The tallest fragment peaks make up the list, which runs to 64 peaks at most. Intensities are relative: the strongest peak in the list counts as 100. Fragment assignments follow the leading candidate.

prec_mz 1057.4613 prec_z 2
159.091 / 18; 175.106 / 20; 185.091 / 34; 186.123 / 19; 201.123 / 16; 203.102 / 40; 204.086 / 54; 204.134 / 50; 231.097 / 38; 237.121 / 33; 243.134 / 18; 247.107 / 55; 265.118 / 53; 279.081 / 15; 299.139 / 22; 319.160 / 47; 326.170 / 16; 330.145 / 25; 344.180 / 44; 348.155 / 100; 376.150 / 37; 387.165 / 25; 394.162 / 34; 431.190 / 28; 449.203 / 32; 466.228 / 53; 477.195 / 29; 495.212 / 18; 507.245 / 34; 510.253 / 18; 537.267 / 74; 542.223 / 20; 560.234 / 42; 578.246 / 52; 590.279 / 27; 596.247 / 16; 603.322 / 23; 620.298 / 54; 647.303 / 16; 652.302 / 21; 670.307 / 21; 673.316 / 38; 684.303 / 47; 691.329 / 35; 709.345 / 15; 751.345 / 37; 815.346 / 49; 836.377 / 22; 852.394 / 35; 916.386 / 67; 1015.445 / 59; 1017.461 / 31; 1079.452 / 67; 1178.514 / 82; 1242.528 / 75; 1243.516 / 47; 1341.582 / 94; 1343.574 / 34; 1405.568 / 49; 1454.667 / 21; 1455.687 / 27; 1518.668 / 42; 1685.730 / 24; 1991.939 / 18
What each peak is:
204.134: y2 +GK
319.160: y3 +D
466.228: y4 +F
537.267: y5 +A
684.303: y6 +M[+15.9949]
815.346: y7 +M
916.386: y8 +T
1079.452: y9 +Y
1242.528: y10 +Y
1405.568: y11 +Y
1518.668: y12 +L
203.102: b2 +TT
596.247: b5 +YTE
709.345: b6 +L
186.123: y2-H2O
620.298: y6-CH4SO
751.345: y7-CH4SO
852.394: y8-CH4SO
1178.514: y10-CH4SO
1341.582: y11-CH4SO
1454.667: y12-CH4SO
185.091: b2-H2O
348.155: b3-H2O
449.203: b4-H2O
578.246: b5-H2O
691.329: b6-H2O
1017.461: b8-H2O
175.106: a2
231.097: internal TE
237.121: internal TY-CO
243.134: internal EL
247.107: internal TY-H2O
265.118: internal TY
279.081: internal MM[+15.9949]
326.170: internal TEL-H2O
344.180: internal TEL
376.150: internal YTE-H2O
394.162: internal YTE
507.245: internal YTEL
Shortlist:
1. TTYTELYYYTMM[+15.9949]AFDGK [0.95]
Mods: oxidation on M12
Formula: C97H136N18O31S2
Intensity explained: 71%
Cleavages seen: 12 of 16
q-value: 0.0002
Observed mass: 2112.908 Da

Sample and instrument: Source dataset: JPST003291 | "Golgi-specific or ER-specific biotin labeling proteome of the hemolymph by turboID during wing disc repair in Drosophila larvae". The sample was sourced from Drosophila melanogaster. Conditions of this sample: material: larval hemolymph; genotype: fat body Mgat2-V5-TurboID (Golgi-targeted); treatment: wing disc ablation. Proteins were cut into peptides with trypsin. Fragmentation: HCD; instrument: Q Exactive.